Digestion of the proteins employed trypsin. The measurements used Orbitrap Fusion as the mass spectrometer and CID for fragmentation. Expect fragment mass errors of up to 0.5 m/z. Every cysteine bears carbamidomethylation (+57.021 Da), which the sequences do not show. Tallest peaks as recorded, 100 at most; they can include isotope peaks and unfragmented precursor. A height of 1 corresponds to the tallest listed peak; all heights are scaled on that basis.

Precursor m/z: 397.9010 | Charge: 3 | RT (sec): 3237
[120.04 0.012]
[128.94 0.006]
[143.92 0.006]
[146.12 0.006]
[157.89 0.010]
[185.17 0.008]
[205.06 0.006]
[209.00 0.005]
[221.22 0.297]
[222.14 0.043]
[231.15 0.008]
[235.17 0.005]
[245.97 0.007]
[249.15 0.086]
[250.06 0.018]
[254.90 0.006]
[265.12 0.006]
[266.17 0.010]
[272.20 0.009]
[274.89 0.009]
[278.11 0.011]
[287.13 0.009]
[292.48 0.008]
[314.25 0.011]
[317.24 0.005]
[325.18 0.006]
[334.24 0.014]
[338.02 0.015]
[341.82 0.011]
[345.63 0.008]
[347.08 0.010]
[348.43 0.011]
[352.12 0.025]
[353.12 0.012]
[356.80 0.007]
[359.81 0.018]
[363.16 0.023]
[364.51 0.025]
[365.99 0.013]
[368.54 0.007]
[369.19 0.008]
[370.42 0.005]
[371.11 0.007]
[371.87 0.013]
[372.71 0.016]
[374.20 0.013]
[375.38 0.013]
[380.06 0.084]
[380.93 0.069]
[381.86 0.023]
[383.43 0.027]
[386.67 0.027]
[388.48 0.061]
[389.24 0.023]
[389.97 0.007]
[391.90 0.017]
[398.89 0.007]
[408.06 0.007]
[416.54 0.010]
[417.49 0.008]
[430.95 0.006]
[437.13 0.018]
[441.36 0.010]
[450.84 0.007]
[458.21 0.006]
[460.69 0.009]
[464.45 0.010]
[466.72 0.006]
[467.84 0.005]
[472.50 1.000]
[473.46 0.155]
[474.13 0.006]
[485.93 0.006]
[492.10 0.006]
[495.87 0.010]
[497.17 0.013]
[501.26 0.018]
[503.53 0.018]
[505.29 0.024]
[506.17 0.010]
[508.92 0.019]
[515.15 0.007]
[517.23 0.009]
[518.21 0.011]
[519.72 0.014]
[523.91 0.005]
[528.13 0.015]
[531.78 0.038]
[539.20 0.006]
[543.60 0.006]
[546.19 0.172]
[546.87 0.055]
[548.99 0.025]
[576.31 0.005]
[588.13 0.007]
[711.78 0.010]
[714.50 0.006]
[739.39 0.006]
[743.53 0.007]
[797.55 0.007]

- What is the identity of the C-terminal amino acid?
  K, that is, lysine.

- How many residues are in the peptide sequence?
  10 residues long.

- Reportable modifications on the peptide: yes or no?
  No modification to report.

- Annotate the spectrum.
  - y8²⁺, 472.50
- y9²⁺, 546.19
- y9³⁺, 364.51
- b2, 249.15
- y6-H2O²⁺, 363.16
- a2, 221.22

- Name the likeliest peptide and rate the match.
  TFAEVLDRIK, good

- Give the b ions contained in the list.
  b2.

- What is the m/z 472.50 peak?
  At m/z 472.50: y8²⁺, corresponding to the last 8 residues (AEVLDRIK), charge 2+.